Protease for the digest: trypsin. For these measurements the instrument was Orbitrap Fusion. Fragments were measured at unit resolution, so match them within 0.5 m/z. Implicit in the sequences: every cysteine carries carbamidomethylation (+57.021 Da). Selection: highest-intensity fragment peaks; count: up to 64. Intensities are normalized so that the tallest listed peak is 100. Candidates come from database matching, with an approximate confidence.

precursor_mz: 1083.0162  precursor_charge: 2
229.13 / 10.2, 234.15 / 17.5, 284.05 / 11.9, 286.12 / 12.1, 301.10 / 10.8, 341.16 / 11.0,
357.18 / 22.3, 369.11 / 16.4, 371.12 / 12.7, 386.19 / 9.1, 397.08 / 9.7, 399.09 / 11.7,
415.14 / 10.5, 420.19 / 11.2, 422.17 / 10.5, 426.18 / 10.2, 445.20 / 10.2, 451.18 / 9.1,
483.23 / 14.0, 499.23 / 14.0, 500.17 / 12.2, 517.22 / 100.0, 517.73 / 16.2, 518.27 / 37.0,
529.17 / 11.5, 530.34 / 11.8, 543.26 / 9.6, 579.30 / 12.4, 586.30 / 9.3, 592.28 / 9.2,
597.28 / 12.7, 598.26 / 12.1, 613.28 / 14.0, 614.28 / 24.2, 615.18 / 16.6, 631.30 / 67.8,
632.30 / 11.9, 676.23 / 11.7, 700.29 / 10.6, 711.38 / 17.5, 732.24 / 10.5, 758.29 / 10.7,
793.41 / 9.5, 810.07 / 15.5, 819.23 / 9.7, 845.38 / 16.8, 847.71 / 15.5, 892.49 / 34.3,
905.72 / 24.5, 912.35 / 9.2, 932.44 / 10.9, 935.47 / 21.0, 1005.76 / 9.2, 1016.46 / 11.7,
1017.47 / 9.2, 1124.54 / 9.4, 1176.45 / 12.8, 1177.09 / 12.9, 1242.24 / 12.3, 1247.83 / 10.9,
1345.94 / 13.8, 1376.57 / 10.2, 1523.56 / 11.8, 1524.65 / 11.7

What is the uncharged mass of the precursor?
Subtract 1.00728 from the m/z and multiply the result by 2: 2164.018 Da.

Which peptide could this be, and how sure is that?
GDAGLDLFSIDESTINPGESK (prob. 0.99)

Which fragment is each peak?
m/z 517.22: y5
m/z 631.30: y6
m/z 614.28: a7 or y6-NH3
m/z 234.15: y2
m/z 845.38: y8
m/z 613.28: y6-H2O
m/z 499.23: y5-H2O
m/z 1176.45: y11
m/z 632.30: y6 13C
m/z 1523.56: y14
m/z 1524.65: y14 13C
m/z 529.17: b6
m/z 420.19: y4
m/z 932.44: y9
m/z 301.10: b4
m/z 1376.57: y13
m/z 386.19: a5